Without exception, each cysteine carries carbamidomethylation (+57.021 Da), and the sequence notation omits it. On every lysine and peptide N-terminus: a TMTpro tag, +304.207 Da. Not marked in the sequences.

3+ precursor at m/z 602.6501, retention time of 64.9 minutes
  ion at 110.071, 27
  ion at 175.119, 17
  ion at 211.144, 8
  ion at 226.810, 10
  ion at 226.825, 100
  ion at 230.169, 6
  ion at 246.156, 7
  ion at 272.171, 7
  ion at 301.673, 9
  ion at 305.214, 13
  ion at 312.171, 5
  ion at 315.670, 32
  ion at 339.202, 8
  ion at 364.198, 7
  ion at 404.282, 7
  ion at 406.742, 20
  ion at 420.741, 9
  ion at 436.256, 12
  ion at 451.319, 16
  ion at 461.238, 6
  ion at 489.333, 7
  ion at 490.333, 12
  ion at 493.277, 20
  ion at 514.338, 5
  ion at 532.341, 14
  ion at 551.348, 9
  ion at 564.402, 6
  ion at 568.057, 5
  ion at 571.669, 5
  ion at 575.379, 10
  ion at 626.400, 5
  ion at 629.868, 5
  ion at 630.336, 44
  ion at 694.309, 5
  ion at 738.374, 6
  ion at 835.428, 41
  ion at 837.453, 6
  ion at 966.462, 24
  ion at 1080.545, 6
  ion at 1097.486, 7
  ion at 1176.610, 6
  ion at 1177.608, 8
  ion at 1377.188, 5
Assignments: 175.119 = y1+; 246.156 = y2+; 738.374 = y6+; 835.428 = y7+; 966.462 = y8+; 1176.610 = y10+; 436.256 = b1+; 493.277 = b2+; 630.336 = b3+; 315.670 = b3++; 364.198 = b4++; 420.741 = b5++; 211.144 = int(PL); 461.238 = int(PSYL); 110.071 = immonium H; 305.214 = tag ion; 1177.608 = y10+ 13C
Peptide call: MGHPLMPSYLEAR
How sure: 0.99
Modifications: only the fixed ones; Theoretical neutral mass: 1804.9289 Da; Mass error: -0.2 ppm; Intensity explained: 49%; From protein: Adventurous gliding motility protein U (Bd0417, Q6MQP3); Taxon: Bdellovibrio bacteriovorus; Neutral mass: 1804.928 Da

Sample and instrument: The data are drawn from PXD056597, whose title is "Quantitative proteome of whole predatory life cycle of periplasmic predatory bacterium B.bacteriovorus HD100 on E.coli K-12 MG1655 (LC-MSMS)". Biological source: Bdellovibrio bacteriovorus HD100. The sample: strain: HD100 and K-12 MG1655; material: cell pellet; genotype: wild type; medium: Ca/HEPES buffer. The protease used was trypsin. Note that the instrument was Orbitrap Fusion Lumos.